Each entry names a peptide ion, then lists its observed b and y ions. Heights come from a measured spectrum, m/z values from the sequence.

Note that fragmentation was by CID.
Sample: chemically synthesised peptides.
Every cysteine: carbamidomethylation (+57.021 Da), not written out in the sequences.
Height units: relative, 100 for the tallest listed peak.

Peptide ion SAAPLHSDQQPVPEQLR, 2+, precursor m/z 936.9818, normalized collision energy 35
327.166 2 b4
416.262 9 y3
518.246 2 b10++
545.304 7 y4
577.309 12 b6
642.357 100 y5
648.831 6 y11++
664.341 15 b7
664.833 15 b13++
729.355 2 b14++
773.902 8 y13++
779.368 12 b8
822.429 75 y14++
838.478 85 y7
857.947 29 y15++
893.466 18 y16++
907.427 14 b9
966.537 16 y8
1035.485 52 b10
1094.595 25 y9
1209.622 15 y10
1231.607 64 b12
1296.654 73 y11
1328.659 2 b13
1457.702 16 b14
1585.760 1 b15
1698.845 7 b16

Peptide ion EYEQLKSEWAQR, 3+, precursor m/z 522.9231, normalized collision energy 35
175.119 3 y1
187.611 3 y3++
280.651 41 y4++
293.113 2 b2
303.178 22 y2
345.172 8 y5++
374.215 55 y3
388.688 24 y6++
396.200 1 b6++
422.156 4 b3
452.735 100 y7++
504.238 10 b8++
509.277 54 y8++
560.294 71 y4
573.307 40 y9++
597.277 1 b9++
632.796 1 b10++
637.828 12 y10++
663.298 1 b5
689.337 5 y5
719.360 2 y11++
776.369 9 y6
791.393 1 b6
1007.468 1 b8
1264.584 1 b10

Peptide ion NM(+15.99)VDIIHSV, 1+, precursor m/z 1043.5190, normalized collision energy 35
342.177 28 y3
361.154 3 b3
455.261 19 y4
476.181 16 b4
568.345 15 y5
589.265 29 b5
683.372 12 y6
702.349 28 b6
782.441 8 y7
839.408 100 b7
926.440 86 b8
929.476 3 y8

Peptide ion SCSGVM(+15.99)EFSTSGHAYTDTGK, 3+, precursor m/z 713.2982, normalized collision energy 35
248.070 15 b2
261.132 1 y5++
305.182 11 y3
335.102 5 b3
392.123 1 b4
420.209 1 y4
446.712 3 y8++
475.222 1 y9++
491.192 5 b5
518.738 6 y10++
521.257 6 y5
569.262 6 y11++
612.778 18 y12++
638.227 11 b6
684.320 30 y6
686.312 27 y13++
692.269 24 b13++
727.787 1 b14++
750.834 12 y14++
755.357 6 y7
767.270 2 b7
824.351 66 y15++
873.886 17 y16++
892.416 1 y8
902.396 100 y17++
914.338 15 b8
917.356 19 b17++
949.437 4 y9
1025.928 2 y19++
1036.469 2 y10
1102.418 1 b10
1137.517 2 y11
1189.450 1 b11
1224.549 2 y12
1371.618 1 y13
1500.660 1 y14
1746.764 1 y16

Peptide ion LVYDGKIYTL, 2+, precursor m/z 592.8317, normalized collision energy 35
213.160 20 b2
233.150 8 y2
319.200 1 y5++
347.710 1 y6++
376.223 5 b3
395.229 1 b7++
396.213 3 y3
405.224 1 y7++
476.761 1 b8++
486.755 26 y8++
491.250 9 b4
509.297 2 y4
527.284 18 b9++
536.290 3 y9++
548.271 3 b5
637.392 1 y5
676.366 4 b6
694.413 13 y6
789.451 7 b7
809.440 16 y7
952.514 15 b8
972.504 100 y8
1053.562 10 b9
1071.572 2 y9

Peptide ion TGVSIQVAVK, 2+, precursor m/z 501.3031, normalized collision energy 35
147.113 2 y1
159.076 5 b2
246.181 7 y2
258.145 17 b3
317.218 7 y3
329.218 1 y6++
345.177 6 b4
416.287 8 y4
422.269 18 y8++
450.779 2 y9++
458.261 5 b5
544.345 23 y5
586.320 3 b6
657.429 19 y6
685.388 5 b7
744.461 100 y7
756.425 9 b8
843.530 14 y8
855.493 14 b9
900.551 2 y9

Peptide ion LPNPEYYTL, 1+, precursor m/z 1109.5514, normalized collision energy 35
325.187 2 b3
396.213 1 y3
422.240 1 b4
551.282 26 b5
559.276 3 y4
688.319 1 y5
714.346 58 b6
785.372 100 y6
877.409 95 b7
899.415 17 y7
978.457 46 b8
996.467 25 y8

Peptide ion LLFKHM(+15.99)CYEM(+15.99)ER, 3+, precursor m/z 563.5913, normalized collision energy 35
175.119 2 y1
226.102 1 y3++
227.175 7 b2
304.162 1 y2
320.202 1 b5++
372.155 1 y5++
374.244 1 b3
393.720 1 b6++
451.197 2 y3
452.170 1 y6++
473.736 2 b7++
502.339 1 b4
555.267 18 b8++
580.240 3 y4
594.218 10 y8++
619.788 3 b9++
639.398 2 b5
658.265 7 y9++
693.306 1 b10++
731.799 100 y10++
743.303 4 y5
757.827 7 b11++
786.433 1 b6
788.341 11 y11++
903.333 2 y6
946.464 1 b7
1050.369 1 y7
1109.527 1 b8
1187.428 1 y8

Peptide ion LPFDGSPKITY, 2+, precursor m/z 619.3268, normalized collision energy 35
182.081 5 y1
211.144 6 b2
283.129 26 y2
311.184 1 y5++
358.213 7 b3
383.211 1 y7++
396.213 3 y3
421.724 4 b8++
473.239 20 b4
478.266 7 b9++
524.308 4 y4
528.790 27 b10++
530.261 4 b5
562.785 100 y10++
621.361 1 y5
708.393 6 y6
714.346 1 b7
765.414 22 y7
842.441 19 b8
880.441 21 y8
955.525 29 b9
1027.510 31 y9
1056.572 14 b10
1124.562 4 y10

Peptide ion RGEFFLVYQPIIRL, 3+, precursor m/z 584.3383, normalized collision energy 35
172.090 1 b3++
201.147 2 y3++
214.130 1 b2
288.203 6 y2
306.216 17 y5++
319.158 1 b5++
343.172 3 b3
370.245 6 y6++
375.700 7 b6++
401.287 6 y3
425.235 27 b7++
451.777 23 y7++
490.241 7 b4
501.311 4 y8++
506.766 53 b8++
514.371 7 y4
570.795 32 b9++
611.424 100 y5
619.322 4 b10++
631.387 2 y10++
637.309 6 b5
675.864 3 b11++
732.406 16 b12++
739.482 19 y6
750.393 22 b6
769.443 2 y12++
810.456 15 b13++
849.462 58 b7
902.546 10 y7
1001.614 2 y8
1012.525 4 b8
1114.698 1 y9
1140.584 5 b9
1350.720 1 b11

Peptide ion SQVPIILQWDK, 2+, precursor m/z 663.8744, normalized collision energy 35
216.098 17 b2
262.140 1 y2
315.166 21 b3
345.184 1 y5++
412.219 1 b4
448.219 1 y3
458.269 1 y7++
506.795 6 y8++
525.303 3 b5
556.329 17 y9++
576.278 8 y4
620.358 5 y10++
638.387 7 b6
689.362 7 y5
751.471 7 b7
802.446 5 y6
879.530 1 b8
915.530 2 y7
1012.583 100 y8
1065.609 1 b9
1111.651 13 y9
1180.636 3 b10
1239.710 1 y10

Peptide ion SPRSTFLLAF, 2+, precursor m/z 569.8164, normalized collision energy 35
166.086 3 y1
185.092 1 b2
237.123 12 y2
265.140 1 b5++
341.193 1 b3
350.207 3 y3
395.216 1 b7++
451.758 20 b8++
463.292 2 y4
487.277 100 b9++
526.300 1 y9++
529.273 1 b5
610.360 1 y5
676.341 2 b6
711.408 1 y6
789.425 8 b7
798.440 1 y7
902.509 26 b8
954.541 1 y8
973.547 9 b9

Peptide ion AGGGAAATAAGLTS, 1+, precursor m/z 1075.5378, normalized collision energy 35
314.146 1 b5
377.203 1 y4
385.183 3 b6
448.240 1 y5
456.220 5 b7
519.277 2 y6
557.268 8 b8
620.325 12 y7
628.305 16 b9
691.362 8 y8
699.342 27 b10
756.363 19 b11
762.399 7 y9
833.436 24 y10
869.448 100 b12
890.458 2 y11
947.479 3 y12
970.495 86 b13
1004.501 1 y13